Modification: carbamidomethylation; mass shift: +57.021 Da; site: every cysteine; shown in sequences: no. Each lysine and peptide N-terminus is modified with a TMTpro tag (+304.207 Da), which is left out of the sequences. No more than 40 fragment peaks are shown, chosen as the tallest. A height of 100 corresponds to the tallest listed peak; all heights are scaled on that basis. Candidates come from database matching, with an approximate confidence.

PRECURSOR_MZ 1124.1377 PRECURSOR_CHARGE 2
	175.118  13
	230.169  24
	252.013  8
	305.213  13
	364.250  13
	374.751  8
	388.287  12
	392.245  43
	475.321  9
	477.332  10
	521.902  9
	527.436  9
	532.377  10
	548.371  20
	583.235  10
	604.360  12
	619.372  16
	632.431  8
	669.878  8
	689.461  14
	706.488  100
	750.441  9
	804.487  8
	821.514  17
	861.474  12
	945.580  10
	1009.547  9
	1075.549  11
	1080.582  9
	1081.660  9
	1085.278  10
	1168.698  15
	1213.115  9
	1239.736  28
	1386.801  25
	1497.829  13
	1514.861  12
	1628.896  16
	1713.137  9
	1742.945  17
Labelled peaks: 175.118 y1 | 305.213 intact tag | 364.250 a1 | 392.245 b1 | 477.332 a2 | 532.377 KV internal | 619.372 b3 | 689.461 y3-NH3 | 706.488 y3 | 804.487 y4-NH3 | 821.514 y4 | 861.474 b5 | 1081.660 y6 | 1168.698 y7 | 1239.736 y8 | 1386.801 y9 | 1497.829 y10-NH3 | 1514.861 y10 | 1628.896 y11 | 1742.945 y12
Candidates: {"SLNNQFASFIDKVR": "confident"}
PTMs: only the fixed ones | Mass error: -2.7 ppm | Explained intensity: 65% | Source protein: Keratin, type II cytoskeletal 1 (KRT1, P04264) | Measured neutral mass: 2246.261 Da | Order taken from the database: F9-I10, K12-V13

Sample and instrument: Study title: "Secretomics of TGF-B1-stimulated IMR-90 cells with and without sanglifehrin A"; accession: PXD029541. The sample was sourced from Homo sapiens. Proteolytic enzyme: trypsin.